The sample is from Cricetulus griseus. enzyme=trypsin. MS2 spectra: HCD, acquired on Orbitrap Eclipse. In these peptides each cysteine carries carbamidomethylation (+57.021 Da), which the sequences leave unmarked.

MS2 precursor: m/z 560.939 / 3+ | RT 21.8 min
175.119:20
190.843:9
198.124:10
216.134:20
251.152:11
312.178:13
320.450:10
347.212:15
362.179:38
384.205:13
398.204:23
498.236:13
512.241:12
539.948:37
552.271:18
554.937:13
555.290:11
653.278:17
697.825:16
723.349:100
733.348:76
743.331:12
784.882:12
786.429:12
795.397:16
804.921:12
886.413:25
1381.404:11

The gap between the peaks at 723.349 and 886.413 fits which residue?
The residue matching the gap of 163.064 is tyrosine (Y), residue mass 163.063.

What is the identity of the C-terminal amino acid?
Arginine (R)

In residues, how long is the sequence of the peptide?
Residue count: 14.

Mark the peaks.
175.119  y1
312.178  y2
498.236  y4
723.349  y6
362.179  y6^2
886.413  y7
512.241  y8^2
697.825  y11^2
733.348  y12^2
216.134  b2
795.397  b7
398.204  b7^2
198.124  b2-18
554.937  precursor-18^3
251.152  internal LH

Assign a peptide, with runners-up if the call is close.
{"SKAEELHYPQGEHR": "near certain"}

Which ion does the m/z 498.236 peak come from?
The ion at m/z 498.236 is y4, corresponding to the last 4 residues (GEHR), charge 1+.